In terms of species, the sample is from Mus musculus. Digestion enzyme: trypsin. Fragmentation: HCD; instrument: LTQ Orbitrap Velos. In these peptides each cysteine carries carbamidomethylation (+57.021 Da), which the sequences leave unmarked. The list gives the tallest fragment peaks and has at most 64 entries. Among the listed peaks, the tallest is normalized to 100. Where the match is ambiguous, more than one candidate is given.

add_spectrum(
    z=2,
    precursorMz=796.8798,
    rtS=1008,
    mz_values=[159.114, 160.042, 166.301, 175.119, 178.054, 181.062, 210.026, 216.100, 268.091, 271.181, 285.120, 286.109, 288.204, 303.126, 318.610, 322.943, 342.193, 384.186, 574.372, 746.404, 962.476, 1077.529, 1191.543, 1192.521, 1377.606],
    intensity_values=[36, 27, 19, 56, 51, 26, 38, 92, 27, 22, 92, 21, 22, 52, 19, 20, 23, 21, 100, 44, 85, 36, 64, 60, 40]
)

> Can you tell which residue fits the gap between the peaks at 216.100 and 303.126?
The step is 87.026; serine (S) has residue mass 87.032 and matches it.

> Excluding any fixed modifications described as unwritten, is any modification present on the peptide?
No, there is none to report.

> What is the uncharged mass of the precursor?
1591.745 Da, i.e. (m/z − 1.00728) × 2.

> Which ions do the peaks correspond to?
y1 = 175.12, b2 = 216.10, y2-NH3 = 271.18, b3-H2O = 285.12, b3-NH3 = 286.11, y2 = 288.20, b3 = 303.13, b4-H2O = 384.19, y5 = 574.37, y7 = 746.40, y9 = 962.48, y10 = 1077.53, y11 = 1191.54, y13 = 1377.61

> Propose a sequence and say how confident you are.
{"SQSVNDSEGDTGKLR": 0.99}

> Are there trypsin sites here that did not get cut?
n = 1; after K13.

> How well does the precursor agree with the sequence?
Since the calculated m/z is 796.8792, the error works out to +0.8 ppm.

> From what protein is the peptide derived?
Voltage-gated inwardly rectifying potassium channel KCNH7 (Kcnh7, Q9ER47), residues 872 to 886.

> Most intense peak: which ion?
m/z 574.372 = y5; the last 5 residues (TGKLR), charge 1+.